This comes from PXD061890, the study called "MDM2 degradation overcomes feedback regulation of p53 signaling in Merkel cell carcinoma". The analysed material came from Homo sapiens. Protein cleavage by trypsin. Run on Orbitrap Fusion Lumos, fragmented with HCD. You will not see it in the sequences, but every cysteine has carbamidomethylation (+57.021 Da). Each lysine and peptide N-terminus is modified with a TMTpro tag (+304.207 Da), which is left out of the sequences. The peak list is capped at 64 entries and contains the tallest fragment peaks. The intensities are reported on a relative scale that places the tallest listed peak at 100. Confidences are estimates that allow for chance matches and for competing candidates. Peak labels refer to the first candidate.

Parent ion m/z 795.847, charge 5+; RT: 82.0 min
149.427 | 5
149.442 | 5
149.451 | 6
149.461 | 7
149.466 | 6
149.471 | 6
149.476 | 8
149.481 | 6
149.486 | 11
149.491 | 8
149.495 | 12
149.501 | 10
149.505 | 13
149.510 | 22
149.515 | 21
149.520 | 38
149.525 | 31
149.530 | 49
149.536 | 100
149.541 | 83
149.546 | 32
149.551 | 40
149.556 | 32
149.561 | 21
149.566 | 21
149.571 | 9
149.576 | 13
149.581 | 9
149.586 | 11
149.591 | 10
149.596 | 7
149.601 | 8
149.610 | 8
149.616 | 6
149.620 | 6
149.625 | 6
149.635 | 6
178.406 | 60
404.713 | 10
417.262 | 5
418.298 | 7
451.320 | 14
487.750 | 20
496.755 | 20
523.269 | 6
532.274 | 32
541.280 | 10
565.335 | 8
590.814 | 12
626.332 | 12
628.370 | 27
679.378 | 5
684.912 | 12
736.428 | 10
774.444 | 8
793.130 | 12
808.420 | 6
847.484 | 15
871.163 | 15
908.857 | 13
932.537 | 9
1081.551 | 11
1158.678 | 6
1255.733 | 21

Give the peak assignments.
417.26: y4++ | 418.30: b1 | 565.34: b2 | 628.37: y8++ | 679.38: b3 | 684.91: y9++ | 736.43: y13+++ | 793.13: y15+++ | 808.42: b4 | 847.48: y16+++ | 871.16: y17+++ | 908.86: y18+++ | 932.54: y19+++ | 1081.55: b7 | 1158.68: y7 | 1255.73: y8

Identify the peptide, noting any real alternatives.
LM[Oxidation]NETTAVALAYGIYKQDLPPLDEKPR, probability 0.99

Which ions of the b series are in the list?
b1, b2, b3, b4 and b7.